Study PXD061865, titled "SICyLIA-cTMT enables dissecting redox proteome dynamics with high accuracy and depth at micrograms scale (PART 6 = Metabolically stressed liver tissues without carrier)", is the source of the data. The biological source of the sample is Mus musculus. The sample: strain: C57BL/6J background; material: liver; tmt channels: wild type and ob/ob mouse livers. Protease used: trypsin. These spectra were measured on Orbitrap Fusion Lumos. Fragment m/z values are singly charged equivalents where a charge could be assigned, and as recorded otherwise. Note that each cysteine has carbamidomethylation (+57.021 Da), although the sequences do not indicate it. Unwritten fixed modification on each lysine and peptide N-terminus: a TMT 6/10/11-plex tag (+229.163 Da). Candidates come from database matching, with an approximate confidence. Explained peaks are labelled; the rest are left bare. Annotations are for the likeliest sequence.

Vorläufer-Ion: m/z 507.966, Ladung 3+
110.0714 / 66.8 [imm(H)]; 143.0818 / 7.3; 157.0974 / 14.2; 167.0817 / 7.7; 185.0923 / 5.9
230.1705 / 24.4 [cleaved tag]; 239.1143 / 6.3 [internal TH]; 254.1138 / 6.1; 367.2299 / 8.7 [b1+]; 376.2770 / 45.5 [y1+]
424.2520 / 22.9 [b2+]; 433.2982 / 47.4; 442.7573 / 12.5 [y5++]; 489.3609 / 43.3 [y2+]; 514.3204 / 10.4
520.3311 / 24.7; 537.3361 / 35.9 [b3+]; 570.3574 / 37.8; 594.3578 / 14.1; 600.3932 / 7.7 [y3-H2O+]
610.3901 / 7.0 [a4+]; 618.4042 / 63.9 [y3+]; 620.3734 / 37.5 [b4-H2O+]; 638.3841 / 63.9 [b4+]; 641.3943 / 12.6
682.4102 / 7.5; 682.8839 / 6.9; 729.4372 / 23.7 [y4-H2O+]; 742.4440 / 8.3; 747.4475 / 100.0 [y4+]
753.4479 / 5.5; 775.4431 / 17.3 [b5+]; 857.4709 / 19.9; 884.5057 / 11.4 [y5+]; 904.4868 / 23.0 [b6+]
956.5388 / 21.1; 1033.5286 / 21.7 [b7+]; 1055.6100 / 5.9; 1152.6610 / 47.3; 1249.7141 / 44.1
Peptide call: HGLTHEELK
Chance of being right: 99%
Mods: only the fixed ones
Formula: C62[13C]8H114N16[15N]2O19
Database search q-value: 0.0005
Species: Mus musculus
Observed mass: 1520.876 Da